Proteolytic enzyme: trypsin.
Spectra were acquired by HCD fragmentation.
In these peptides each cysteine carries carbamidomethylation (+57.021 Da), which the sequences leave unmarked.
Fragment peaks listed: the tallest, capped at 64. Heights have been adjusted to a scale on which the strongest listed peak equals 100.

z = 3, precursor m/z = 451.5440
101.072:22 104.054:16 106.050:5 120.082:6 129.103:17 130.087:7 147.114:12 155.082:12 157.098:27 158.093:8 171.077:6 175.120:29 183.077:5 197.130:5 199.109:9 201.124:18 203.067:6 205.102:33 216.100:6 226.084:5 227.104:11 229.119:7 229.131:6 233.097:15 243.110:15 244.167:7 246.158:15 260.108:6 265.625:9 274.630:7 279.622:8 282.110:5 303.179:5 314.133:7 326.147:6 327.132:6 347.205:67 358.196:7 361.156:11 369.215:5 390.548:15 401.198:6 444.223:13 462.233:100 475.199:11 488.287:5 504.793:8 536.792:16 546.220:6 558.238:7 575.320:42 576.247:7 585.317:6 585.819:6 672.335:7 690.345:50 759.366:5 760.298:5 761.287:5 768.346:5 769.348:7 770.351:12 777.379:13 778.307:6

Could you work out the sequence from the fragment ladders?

Converting the precursor at m/z 451.5440 (3+) to neutral mass gives 1351.610 Da.

y ladder, starting at 19.018 for water plus a proton, read from the C-terminus:
y1 175.120: +156.102 = R
y2 246.158: +71.038 = A
y3 347.205: +101.047 = T
y4 462.233: +115.028 = D
y5 575.320: +113.087 = L/I
y6 690.345: +115.025 = D
y7 777.379: +87.034 = S
Step from the last y ion to MH+: 575.24 = a stretch of undetermined residues

b series, read from the N-terminus, starting from a proton (1.007):
b2 233.097: +232.090 = maybe M + T; order not shown
b3 361.156: +128.059 = Q
b4 475.199: +114.043 = N
b5 576.247: +101.048 = T
b7 778.307: +202.060 = maybe A + M, or D + S; order not shown

What the steps support is [232.090 Da]QNTSDLDTAR; they leave the rest open. Any L could be I.

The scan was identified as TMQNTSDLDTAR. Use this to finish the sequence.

TM accounts for the 232.090 gap (calc. 232.088).
The whole peptide comes to 1351.604 Da, against 1351.610 measured.

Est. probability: 99%
Assigned peaks:
m/z 101.07: Imm-Q
m/z 104.05: Imm-M
m/z 158.09: y1-NH3
m/z 175.12: y1
m/z 201.12: int. DL-CO
m/z 203.07: int. SD
m/z 205.10: a2
m/z 216.10: int. NT
m/z 229.12: int. DL
m/z 229.13: y2-NH3
m/z 233.10: b2
m/z 243.11: int. QN
m/z 246.16: y2
m/z 260.11: int. MQ
m/z 347.21: y3
m/z 361.16: b3
m/z 444.22: y4-H2O
m/z 462.23: y4
m/z 475.20: b4
m/z 558.24: b5-H2O
m/z 575.32: y5
m/z 576.25: b5
m/z 672.34: y6-H2O
m/z 690.35: y6
m/z 759.37: y7-H2O
m/z 760.30: b7-H2O
m/z 761.29: b7-NH3
m/z 777.38: y7
m/z 778.31: b7